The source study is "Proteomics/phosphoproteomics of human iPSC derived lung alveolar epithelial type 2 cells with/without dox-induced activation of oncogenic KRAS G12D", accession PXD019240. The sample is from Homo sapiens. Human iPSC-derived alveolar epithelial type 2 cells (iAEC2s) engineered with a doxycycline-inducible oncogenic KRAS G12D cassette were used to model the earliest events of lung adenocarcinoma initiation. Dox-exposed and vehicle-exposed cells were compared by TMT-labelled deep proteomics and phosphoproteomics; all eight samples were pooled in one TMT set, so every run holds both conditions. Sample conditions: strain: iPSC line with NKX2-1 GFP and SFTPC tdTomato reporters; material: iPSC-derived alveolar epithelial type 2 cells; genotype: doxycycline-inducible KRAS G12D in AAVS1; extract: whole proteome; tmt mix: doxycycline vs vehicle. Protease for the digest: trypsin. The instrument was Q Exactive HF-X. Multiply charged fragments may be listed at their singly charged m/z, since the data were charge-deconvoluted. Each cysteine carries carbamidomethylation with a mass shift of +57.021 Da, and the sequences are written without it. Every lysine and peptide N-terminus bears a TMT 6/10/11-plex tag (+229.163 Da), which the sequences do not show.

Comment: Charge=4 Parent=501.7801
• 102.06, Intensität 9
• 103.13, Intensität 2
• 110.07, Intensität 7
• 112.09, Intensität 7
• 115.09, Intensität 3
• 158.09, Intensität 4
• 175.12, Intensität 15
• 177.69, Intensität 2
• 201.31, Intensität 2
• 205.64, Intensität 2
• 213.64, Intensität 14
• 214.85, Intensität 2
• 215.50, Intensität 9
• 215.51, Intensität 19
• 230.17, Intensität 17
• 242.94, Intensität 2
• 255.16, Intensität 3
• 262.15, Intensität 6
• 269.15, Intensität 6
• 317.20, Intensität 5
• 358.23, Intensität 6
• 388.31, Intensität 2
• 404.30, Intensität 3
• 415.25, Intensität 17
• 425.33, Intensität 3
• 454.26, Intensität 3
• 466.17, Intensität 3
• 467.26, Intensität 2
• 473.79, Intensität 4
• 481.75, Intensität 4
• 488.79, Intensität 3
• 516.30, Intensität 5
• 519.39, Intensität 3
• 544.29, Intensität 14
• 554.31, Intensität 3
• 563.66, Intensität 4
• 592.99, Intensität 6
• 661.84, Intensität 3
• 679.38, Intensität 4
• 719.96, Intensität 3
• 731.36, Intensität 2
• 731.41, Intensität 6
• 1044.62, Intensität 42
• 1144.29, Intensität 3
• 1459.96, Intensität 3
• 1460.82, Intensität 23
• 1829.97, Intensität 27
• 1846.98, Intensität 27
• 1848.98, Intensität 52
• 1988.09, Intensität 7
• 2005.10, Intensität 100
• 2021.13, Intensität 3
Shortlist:
1. GAGESSSRPQKATNR	90%
Calculated monoisotopic mass: 2003.0914 Da
Precursor error: -0.0 ppm
Backbone bonds with an ion: 5 of 14
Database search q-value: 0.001
Protein match: Isoform 3 of Ligand-dependent corepressor (LCOR, Q96JN0-3)
Residues: 1499-1513
Neutral mass: 2003.091 Da
Order not fixed by the main ion series: G1-A2, S5-P9, Q10-N14
Peak labels: 102.06: immonium E | 112.09: immonium R-NH3 | 158.09: y1-NH3+ | 175.12: y1+ | 230.17: intact tag | 358.23: b2+ | 415.25: b3+ | 473.79: y6++ | 516.30: a4+ | 544.29: b4+ | 1460.82: y11+